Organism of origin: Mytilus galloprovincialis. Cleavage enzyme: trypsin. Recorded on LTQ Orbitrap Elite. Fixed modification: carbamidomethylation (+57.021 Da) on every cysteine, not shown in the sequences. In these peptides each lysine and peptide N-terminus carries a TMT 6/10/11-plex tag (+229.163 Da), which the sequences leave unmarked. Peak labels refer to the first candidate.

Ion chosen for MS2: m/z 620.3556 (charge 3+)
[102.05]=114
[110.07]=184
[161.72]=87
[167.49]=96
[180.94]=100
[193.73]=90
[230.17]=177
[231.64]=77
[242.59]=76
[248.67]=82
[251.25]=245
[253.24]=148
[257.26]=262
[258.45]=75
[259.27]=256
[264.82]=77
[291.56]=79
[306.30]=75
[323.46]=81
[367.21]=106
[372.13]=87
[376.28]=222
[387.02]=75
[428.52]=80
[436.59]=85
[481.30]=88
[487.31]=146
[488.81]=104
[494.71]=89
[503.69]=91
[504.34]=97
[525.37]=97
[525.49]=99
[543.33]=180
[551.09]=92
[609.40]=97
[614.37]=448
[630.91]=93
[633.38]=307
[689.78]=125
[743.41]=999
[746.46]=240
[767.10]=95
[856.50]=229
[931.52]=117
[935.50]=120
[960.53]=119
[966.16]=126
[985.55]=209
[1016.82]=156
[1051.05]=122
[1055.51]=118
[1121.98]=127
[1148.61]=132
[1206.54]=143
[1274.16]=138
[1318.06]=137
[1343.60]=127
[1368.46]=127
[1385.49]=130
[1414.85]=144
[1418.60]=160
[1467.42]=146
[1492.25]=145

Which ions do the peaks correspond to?
376.28  y1
504.34  y2
633.38  y3
746.46  y4
543.33  b3
614.37  b4
743.41  b5
856.50  b6
985.55  b7
487.31  y2-NH3
102.05  immonium E
230.17  whole tag

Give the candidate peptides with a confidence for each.
1. LEAAEIEQIEQK (99%)